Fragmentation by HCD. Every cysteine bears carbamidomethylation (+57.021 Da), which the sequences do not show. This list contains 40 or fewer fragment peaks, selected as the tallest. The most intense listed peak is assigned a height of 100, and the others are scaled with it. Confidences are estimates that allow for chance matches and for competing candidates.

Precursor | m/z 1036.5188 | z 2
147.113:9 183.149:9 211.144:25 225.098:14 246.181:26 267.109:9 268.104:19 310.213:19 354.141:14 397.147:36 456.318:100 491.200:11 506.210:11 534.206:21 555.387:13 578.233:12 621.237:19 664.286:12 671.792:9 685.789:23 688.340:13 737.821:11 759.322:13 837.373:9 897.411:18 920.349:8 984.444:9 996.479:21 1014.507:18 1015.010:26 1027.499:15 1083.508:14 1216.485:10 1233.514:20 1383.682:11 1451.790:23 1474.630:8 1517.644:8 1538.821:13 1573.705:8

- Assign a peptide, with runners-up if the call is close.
  (carb)-SHEHSPSDLEAHFVPLVK
Match probability: 0.99
Next best: none

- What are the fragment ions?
  147.113,y(1)
183.149,int PL-CO
211.144,int PL
225.098,int HS
246.181,y(2)
267.109,int HE
268.104,b(2)
310.213,int VPL
354.141,int EHS
397.147,b(3)
456.318,y(4)
491.200,int HEHS
506.210,a(4)
534.206,b(4)
555.387,y(5)
621.237,b(5)
685.789,b(12)^2
759.322,b(13)^2
920.349,b(8)
1027.499,parent-H2O^2
1233.514,b(11)
1451.790,y(13)
1517.644,b(13)
1538.821,y(14)

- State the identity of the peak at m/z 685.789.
  The peak at m/z 685.789 belongs to b(12)^2, i.e. the first 12 residues (SHEHSPSDLEAH), charge 2+.